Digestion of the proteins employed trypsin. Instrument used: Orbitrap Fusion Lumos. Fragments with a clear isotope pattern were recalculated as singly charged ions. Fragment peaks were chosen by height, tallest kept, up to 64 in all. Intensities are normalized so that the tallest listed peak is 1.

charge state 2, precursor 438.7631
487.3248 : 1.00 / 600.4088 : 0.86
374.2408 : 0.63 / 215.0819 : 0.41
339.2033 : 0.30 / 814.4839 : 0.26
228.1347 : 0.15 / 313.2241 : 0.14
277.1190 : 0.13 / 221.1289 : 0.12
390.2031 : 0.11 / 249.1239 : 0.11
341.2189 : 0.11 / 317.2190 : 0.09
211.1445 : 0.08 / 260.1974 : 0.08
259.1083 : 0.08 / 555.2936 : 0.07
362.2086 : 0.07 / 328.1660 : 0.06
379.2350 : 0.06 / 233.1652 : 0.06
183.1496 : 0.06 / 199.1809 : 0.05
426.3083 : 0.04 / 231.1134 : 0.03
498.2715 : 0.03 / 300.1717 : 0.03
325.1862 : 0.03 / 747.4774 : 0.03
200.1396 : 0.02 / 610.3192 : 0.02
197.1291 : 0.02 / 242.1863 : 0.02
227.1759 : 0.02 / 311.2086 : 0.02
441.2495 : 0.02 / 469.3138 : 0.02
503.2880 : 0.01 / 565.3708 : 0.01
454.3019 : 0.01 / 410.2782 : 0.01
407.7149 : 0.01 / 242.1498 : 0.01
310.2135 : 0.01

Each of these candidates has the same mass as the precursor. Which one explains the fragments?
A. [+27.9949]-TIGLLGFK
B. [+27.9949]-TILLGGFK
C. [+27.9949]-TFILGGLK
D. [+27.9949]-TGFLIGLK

Answer: C
Matching b and y ions: 2 for A, 3 for B, 9 for C and 4 for D.

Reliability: very likely
Peak annotations: 260.20 (y2) | 317.22 (y3) | 374.24 (y4) | 487.32 (y5) | 600.41 (y6) | 747.48 (y7) | 277.12 (b2) | 390.20 (b3) | 503.29 (b4) | 242.19 (y2-H2O) | 259.11 (b2-H2O) | 249.12 (a2) | 362.21 (a3) | 199.18 (int. IL-CO) | 227.18 (int. IL) | 228.13 (int. LGG) | 341.22 (int. ILGG)